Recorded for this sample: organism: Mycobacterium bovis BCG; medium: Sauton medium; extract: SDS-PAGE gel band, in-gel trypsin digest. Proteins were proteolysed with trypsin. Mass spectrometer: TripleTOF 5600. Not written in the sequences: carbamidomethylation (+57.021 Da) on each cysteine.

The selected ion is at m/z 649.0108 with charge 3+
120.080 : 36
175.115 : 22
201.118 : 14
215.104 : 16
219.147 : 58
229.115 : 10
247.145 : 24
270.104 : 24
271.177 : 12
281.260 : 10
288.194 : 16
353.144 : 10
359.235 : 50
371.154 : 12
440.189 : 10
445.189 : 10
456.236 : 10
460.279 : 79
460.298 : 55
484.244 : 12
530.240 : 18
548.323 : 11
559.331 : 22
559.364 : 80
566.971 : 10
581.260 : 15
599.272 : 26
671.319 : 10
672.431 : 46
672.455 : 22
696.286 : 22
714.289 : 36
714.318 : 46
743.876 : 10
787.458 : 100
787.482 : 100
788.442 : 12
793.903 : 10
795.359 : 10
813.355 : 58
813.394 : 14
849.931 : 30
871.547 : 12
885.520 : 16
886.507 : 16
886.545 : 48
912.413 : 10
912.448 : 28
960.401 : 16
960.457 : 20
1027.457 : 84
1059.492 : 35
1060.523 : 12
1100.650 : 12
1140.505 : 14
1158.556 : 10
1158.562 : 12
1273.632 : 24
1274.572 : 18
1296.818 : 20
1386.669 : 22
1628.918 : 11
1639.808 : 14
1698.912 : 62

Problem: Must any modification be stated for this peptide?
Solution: Nope.

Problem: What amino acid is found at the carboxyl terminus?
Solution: The residue is arginine (R).

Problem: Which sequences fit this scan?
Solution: FVPGDTLDDVVDIVTALR, probability 99%

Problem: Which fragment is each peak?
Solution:
imm. F 120.080
y1 175.115
int(VT) 201.118
int(DV) 215.104
a2 219.147
int(LD) 229.115
b2 247.145
int(PGD) 270.104
y2-NH3 271.177
y2 288.194
y3 359.235
int(PGDT) 371.154
int(DTLD) 445.189
y4 460.279
int(PGDTL) 484.244
y5 559.364
y16+++ 566.971
b6-H2O 599.272
y6 672.431
y7 787.458
y16++ 849.931
y8 886.545
b9 960.457
b10 1059.492
y10 1100.650
b11-H2O 1140.505
b11 1158.562
b12 1273.632
b13 1386.669
b16-H2O 1639.808
y16 1698.912